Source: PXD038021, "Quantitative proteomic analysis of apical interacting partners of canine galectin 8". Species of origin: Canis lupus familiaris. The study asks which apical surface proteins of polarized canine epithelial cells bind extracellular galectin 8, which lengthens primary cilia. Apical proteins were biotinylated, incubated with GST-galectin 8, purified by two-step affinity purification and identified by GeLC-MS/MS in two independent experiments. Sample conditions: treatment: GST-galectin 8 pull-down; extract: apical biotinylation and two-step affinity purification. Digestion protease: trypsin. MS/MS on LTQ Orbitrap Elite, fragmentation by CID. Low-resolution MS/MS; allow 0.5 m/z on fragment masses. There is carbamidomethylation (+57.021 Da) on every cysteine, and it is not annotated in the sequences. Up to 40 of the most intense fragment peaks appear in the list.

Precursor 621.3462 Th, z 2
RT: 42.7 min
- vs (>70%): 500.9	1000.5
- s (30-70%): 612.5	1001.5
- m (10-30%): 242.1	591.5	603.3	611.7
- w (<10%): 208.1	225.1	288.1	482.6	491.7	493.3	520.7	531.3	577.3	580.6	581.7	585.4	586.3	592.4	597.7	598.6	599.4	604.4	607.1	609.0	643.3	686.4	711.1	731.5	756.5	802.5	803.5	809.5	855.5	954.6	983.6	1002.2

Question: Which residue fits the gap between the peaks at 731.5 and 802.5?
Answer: The two peaks differ by 71.0; this matches alanine (A), residue mass 71.0.

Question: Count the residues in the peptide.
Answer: Its length is 11 residues.

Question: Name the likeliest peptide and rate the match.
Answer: LQPTASLQDLR
Match confidence: confident, 99%

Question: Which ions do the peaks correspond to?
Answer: {"y2": 288.1, "y4": 531.3, "y6": 731.5, "y7": 802.5, "y9": 1000.5, "y9++": 500.9, "b2": 242.1, "b9": 954.6, "y9-NH3": 983.6, "b2-NH3": 225.1, "b5-H2O": 493.3, "precursor-H2O++": 612.5, "y9 isotope": 1001.5}